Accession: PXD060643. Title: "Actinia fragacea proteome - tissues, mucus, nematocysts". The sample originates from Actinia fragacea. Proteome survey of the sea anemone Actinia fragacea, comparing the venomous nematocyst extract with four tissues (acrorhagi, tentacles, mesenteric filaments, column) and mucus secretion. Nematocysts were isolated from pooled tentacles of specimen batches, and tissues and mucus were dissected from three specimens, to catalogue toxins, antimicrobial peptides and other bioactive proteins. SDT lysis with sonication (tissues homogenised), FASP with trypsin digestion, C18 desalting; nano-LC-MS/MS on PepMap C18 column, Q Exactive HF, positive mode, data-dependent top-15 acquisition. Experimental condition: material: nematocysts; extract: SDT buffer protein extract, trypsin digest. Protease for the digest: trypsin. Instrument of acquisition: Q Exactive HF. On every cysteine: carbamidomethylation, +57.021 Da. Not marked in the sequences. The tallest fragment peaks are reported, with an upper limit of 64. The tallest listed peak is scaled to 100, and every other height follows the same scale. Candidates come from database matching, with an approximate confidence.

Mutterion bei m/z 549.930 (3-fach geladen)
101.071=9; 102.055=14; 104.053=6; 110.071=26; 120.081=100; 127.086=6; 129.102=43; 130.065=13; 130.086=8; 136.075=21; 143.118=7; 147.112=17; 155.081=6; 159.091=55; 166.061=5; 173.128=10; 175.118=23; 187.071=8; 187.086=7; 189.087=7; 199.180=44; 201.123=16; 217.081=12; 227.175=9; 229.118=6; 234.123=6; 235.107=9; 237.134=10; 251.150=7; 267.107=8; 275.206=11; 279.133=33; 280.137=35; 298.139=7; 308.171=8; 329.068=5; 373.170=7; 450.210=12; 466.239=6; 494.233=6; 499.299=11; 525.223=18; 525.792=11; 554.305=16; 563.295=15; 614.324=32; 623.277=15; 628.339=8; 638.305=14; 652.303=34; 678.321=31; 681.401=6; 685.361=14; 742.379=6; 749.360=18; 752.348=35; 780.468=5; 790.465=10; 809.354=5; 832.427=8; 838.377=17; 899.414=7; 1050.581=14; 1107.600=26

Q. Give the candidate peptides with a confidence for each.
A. VHACGLNFADLM[Oxidation]QR [99%]

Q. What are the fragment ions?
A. 175.118 [y1], 450.210 [y3], 563.295 [y4], 678.321 [y5], 749.360 [y6], 237.134 [b2], 308.171 [b3], 525.223 [b5], 638.305 [b6], 752.348 [b7], 899.414 [b8], 499.299 [y4-CH4SO], 614.324 [y5-CH4SO], 685.361 [y6-CH4SO], 832.427 [y7-CH4SO], 101.071 [imm. Q], 104.053 [imm. M], 110.071 [imm. H], 120.081 [imm. F]

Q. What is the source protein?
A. Synaptic vesicle membrane protein VAT-1 homolog (LOC116295166, A0A6P8I1L8, Actinia tenebrosa), residues 73 to 86.